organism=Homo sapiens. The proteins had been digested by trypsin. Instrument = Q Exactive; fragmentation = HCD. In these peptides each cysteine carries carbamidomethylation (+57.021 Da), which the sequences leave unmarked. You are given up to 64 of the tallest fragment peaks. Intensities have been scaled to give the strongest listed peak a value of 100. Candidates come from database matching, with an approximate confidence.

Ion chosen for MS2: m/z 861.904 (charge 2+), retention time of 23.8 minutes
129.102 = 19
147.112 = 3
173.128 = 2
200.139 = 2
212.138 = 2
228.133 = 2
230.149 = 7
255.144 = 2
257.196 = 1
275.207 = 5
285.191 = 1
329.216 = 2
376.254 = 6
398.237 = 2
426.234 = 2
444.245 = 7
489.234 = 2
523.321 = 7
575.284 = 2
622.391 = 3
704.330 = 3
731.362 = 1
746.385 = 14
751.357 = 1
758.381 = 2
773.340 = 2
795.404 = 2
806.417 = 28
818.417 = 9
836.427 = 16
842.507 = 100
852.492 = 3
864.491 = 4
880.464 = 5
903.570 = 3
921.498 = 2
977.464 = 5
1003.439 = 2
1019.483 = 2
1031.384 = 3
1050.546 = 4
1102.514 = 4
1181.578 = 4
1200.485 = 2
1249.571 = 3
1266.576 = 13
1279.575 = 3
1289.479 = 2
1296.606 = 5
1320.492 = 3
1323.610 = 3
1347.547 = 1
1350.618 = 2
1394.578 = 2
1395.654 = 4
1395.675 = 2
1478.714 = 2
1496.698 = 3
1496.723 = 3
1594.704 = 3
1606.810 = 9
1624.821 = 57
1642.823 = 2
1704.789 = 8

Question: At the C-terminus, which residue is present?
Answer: Lysine, written K.

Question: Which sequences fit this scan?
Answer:
- KTVDMES[Phospho]TEVFTKK (0.99)

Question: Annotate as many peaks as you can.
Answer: 129.102 (y1-H2O) | 147.112 (y1) | 212.138 (b2-H2O) | 230.149 (b2) | 257.196 (y2-H2O) | 275.207 (y2) | 329.216 (b3) | 376.254 (y3) | 426.234 (b4-H2O) | 444.245 (b4) | 523.321 (y4) | 575.284 (b5) | 622.391 (y5) | 704.330 (b6) | 773.340 (b7-H3PO4) | 852.492 (y7) | 921.498 (y8-H3PO4) | 1003.439 (b9-H3PO4) | 1019.483 (y8) | 1050.546 (y9-H3PO4) | 1102.514 (b10-H3PO4) | 1181.578 (y10-H3PO4) | 1200.485 (b10) | 1249.571 (b11-H3PO4) | 1279.575 (y10) | 1296.606 (y11-H3PO4) | 1347.547 (b11) | 1350.618 (b12-H3PO4) | 1394.578 (y11) | 1395.675 (y12-H3PO4) | 1478.714 (b13-H3PO4) | 1496.723 (y13-H3PO4) | 1594.704 (y13)

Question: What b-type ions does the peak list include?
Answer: b2, b3, b4, b5, b6, b10 and b11.

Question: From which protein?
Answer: Alpha-S2-casein (CSN1S2, P02663, Bos taurus), residues 152 to 165.

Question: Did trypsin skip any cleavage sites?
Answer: Yes; the enzyme missed 2, after K1 and K13.